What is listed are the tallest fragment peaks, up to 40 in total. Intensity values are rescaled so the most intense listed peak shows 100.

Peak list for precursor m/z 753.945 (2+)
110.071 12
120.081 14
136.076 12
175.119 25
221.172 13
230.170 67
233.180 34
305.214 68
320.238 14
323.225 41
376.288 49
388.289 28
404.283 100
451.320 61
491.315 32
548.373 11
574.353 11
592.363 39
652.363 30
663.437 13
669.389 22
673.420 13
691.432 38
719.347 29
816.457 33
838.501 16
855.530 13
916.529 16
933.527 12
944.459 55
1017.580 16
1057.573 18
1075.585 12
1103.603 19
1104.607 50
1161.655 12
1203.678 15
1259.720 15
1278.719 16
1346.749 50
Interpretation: [TMTpro]-VSTVFW[Dioxidation]K[TMTpro] (90%)
Modified residues: a TMTpro tag on the N-terminus, dioxidation on W6 and a TMTpro tag on K7 | Chemical formula: C59[13C]14H113N11[15N]4O18 | Theoretical neutral mass: 1505.8739 Da | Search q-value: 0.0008 | Source protein: Eukaryotic translation initiation factor 3 subunit A (Eif3a, P23116) | Stretches of unproven order: none
Peaks accounted for: 120.081 immonium F, 305.214 tag ion, 376.288 a1, 404.283 b1, 451.320 y1, 491.315 b2, 574.353 b3-H2O, 592.363 b3, 652.363 y2-NH3, 663.437 a4, 669.389 y2, 673.420 b4-H2O, 691.432 b4, 816.457 y3, 838.501 b5, 1103.603 y6

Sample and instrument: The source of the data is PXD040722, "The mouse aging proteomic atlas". Biological source: Mus musculus. Experimental condition: strain: C57BL/6J; genotype: wild type; mixed in run: ages 6, 15, 24 and 30 months. Digest: trypsin. For these measurements the instrument was Orbitrap Fusion Lumos.